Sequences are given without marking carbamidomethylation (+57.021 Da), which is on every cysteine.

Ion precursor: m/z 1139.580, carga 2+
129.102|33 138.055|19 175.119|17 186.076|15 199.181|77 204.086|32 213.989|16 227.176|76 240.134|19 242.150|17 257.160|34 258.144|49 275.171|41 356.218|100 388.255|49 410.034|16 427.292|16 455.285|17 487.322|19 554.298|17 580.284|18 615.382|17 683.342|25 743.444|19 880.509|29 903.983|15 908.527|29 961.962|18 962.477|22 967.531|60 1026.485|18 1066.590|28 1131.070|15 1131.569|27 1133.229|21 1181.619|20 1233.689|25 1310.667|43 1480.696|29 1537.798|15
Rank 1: IIEVNGDNIEDVSHQQVIQK (confidence 90%)
Modifications: none
Calculated monoisotopic mass: 2277.1601 Da
Intensity explained: 68%
Backbone bonds with an ion: 14 of 19
Source protein: PDZ domain-containing protein (DPMN_010109, A0A9D4S0R2)
Assigned peaks: y1-H2O 129.102 | a2 199.181 | b2 227.176 | int IQ 242.150 | y2-H2O 257.160 | y2-NH3 258.144 | y2 275.171 | b3 356.218 | y3 388.255 | a4 427.292 | b4 455.285 | y4 487.322 | y5 615.382 | y6 743.444 | y7 880.509 | y8 967.531 | y9 1066.590 | precursor-NH3²⁺ 1131.070 | precursor-NH3²⁺ iso1 1131.569 | y10 1181.619 | y11 1310.667 | y13 1537.798

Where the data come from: Derived from Dreissena rostriformis bugensis. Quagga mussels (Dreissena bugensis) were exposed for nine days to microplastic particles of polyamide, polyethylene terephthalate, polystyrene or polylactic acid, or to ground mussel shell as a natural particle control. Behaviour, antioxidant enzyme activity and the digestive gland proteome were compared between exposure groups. The sample: material: digestive gland. The sample was digested using trypsin. Acquired on Q Exactive HF-X.